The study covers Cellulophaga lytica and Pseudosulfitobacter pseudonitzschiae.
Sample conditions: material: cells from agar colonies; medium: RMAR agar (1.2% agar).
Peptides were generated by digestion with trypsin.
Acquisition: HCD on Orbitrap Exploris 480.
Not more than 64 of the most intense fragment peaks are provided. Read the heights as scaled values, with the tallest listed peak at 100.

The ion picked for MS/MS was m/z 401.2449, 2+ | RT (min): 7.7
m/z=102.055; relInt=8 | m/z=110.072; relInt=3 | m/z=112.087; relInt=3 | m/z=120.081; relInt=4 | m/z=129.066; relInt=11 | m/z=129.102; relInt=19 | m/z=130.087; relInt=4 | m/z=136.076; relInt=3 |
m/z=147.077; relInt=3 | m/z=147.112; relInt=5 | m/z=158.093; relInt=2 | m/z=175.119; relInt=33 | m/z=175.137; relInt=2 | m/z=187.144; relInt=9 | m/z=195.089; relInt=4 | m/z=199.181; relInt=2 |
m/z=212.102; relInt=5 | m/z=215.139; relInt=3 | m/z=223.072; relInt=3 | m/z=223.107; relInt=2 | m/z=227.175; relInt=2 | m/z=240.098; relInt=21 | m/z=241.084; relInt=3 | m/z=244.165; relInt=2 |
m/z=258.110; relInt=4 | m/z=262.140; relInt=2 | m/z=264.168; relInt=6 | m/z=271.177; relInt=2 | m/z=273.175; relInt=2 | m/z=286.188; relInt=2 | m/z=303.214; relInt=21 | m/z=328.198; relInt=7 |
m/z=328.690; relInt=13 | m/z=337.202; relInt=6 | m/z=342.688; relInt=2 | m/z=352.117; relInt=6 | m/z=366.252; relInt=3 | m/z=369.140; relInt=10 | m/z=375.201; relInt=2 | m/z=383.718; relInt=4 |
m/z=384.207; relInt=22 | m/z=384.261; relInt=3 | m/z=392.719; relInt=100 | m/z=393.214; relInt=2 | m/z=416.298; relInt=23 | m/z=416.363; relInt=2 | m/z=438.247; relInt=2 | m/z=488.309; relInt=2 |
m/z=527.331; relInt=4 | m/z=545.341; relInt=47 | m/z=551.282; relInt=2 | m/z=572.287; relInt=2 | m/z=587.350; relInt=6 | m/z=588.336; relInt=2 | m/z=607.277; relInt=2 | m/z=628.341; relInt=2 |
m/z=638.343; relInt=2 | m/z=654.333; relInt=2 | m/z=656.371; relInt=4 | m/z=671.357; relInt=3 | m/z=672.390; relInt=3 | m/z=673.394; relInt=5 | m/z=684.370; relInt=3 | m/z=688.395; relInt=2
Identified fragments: 147.11: y1+; 244.17: y2+; 587.35: y5+; 215.14: b2+; 129.10: y1-H2O+; 130.09: y1-NH3+; 638.34: b6-NH3+; 187.14: a2+
Possible peptides:
- TLNTKPK - probable, 90%
Modified residues: none
Monoisotopic mass: 800.4756 Da
Mass error: -0.4 ppm
Explained intensity: 10%
Taxon: Cellulophaga lytica
Precursor neutral mass: 800.475 Da
Order not fixed by the main ion series: T1-L2, N3-K5